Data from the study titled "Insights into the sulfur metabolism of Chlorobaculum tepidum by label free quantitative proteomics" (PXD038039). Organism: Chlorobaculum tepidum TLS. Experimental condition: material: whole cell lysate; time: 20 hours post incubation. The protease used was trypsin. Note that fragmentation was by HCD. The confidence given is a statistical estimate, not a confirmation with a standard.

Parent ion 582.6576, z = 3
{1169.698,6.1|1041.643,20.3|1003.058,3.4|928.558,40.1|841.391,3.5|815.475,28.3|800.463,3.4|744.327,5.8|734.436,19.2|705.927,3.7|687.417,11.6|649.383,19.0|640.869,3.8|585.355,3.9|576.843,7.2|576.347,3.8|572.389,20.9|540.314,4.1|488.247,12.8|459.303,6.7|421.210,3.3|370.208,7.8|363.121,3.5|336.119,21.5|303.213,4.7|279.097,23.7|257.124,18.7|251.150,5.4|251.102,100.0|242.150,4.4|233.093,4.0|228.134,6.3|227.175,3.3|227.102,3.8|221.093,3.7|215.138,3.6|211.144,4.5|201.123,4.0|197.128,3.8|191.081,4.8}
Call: DYGIGAQILQDLGVRK
Chance of being right: 99%
Runners-up: none found
Precursor error: +2.2 ppm | Intensity explained: 84% | Backbone bonds with an ion: 11 of 15 | Taxon: Chlorobaculum tepidum
Matched peaks:
221.093	internal YG
227.175	internal IL
228.134	internal GIG
242.150	internal QI
251.102	a2
257.124	internal GAQ
279.097	b2
303.213	y2
336.119	b3
370.208	internal IGAQ
459.303	y4
572.389	y5
576.347	y10-H2O 2+
576.843	y10-NH3 2+
585.355	y10 2+
640.869	y12-NH3 2+
649.383	y12 2+
687.417	y6
705.927	y13 2+
734.436	y14 2+
815.475	y7
928.558	y8
1041.643	y9
1169.698	y10